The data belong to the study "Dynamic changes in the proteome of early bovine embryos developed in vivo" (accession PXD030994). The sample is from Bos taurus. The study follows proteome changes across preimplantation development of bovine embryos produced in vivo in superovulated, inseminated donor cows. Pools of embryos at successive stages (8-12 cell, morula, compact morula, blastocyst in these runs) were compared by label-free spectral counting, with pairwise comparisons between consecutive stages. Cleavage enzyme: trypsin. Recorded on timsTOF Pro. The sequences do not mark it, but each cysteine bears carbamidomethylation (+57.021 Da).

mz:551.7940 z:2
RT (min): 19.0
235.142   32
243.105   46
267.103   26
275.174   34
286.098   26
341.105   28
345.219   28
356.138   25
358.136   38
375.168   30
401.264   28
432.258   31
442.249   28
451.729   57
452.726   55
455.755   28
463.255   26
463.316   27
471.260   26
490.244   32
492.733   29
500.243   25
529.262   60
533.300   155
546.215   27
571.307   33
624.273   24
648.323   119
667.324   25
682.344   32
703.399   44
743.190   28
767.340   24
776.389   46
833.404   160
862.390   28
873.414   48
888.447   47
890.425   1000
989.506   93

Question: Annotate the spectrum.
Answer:
  890.43 y9
  833.40 y8
  533.30 y5
  648.32 y6
  989.51 y10
  873.41 y9-NH3
  243.11 GGQ internal
  776.39 y7
  358.14 GGQD internal
  432.26 y4
  345.22 y3

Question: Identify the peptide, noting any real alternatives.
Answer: IVGGQDTSLGR [99%]

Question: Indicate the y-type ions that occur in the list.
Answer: y3, y4, y5, y6, y7, y8, y9 and y10.

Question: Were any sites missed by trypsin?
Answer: No.